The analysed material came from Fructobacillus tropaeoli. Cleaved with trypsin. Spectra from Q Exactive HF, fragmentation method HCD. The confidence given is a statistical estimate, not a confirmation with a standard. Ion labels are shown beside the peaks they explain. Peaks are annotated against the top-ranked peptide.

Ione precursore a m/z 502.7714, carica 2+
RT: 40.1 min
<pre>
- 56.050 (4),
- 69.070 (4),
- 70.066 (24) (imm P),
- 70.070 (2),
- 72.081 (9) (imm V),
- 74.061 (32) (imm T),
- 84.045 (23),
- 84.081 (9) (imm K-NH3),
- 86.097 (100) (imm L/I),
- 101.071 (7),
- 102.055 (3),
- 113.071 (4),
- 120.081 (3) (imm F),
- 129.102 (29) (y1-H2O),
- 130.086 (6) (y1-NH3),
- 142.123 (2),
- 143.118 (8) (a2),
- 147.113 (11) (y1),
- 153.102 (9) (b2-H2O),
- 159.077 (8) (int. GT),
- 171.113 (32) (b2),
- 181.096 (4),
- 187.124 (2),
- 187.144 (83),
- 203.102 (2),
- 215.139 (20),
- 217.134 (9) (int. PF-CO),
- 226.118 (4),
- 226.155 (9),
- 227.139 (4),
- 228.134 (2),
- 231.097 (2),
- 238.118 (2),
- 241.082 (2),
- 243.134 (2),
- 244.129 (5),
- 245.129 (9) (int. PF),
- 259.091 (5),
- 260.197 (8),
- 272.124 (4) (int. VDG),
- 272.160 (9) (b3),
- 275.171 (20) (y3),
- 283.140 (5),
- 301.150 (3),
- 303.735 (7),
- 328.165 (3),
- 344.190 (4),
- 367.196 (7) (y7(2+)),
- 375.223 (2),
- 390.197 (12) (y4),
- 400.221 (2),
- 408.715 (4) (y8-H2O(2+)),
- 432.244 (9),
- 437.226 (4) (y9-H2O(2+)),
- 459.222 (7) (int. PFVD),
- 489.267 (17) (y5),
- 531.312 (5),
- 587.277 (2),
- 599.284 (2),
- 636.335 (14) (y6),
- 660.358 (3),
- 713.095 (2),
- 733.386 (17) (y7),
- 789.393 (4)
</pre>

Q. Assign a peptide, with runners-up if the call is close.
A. IGTPFVDGAK [90%]